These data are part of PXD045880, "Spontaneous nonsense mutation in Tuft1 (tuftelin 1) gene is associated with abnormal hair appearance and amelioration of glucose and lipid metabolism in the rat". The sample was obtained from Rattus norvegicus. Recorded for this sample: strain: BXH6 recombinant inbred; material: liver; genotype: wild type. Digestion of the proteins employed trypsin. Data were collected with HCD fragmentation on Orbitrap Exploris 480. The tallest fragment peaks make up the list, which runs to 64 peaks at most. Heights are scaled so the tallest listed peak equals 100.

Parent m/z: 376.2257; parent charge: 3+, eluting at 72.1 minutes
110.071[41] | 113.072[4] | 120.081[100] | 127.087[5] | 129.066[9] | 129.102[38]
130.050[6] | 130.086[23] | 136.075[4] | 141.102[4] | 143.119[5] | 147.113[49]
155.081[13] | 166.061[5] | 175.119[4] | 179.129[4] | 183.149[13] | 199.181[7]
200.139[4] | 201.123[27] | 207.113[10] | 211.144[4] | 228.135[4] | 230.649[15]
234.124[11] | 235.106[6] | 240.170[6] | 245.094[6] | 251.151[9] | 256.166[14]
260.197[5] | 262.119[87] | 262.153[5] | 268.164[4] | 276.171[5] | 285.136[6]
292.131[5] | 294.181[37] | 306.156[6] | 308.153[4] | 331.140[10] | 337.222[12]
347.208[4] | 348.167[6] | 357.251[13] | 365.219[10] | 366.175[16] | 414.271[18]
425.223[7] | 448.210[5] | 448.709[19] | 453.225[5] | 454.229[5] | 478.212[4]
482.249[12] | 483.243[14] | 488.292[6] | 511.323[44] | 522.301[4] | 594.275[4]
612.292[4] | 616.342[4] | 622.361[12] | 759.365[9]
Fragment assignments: y1 +K at 147.113 | y2 +I at 260.197 | y3 +P at 357.251 | y3++ at 179.129 | y4 +G at 414.271 | y5 +P at 511.323 | y5++ at 256.166 | b2 +FN at 262.119 | b4 +II at 488.292 | b5 +Q at 616.342 | y1-H2O at 129.102 | y1-NH3 at 130.086 | y6-NH3 at 622.361 | b2-NH3 at 245.094 | a2 at 234.124 | a3 at 347.208 | PG-CO internal at 127.087 | PG internal at 155.081 | PI-CO internal at 183.149 | NI-CO internal at 200.139 | PI internal at 211.144 | NI internal at 228.135 | GPI internal at 268.164 | PGPI internal at 365.219 | immonium F at 120.081
Peptide call: FNIIQPGPIK
Confidence in the match: confident, 99%
Molecular formula: C54H87N13O13; Calculated mass: 1125.6546 Da; Precursor error: +0.6 ppm; Share of listed intensity explained: 58%; Bonds covered: 7 of 9; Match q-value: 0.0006; Protein: 2,4-dienoyl-CoA reductase [(3E)-enoyl-CoA-producing], mitochondrial (Decr1, Q64591); Organism: Rattus norvegicus; Precursor neutral mass: 1125.655 Da; Stretches of unproven order: F1-N2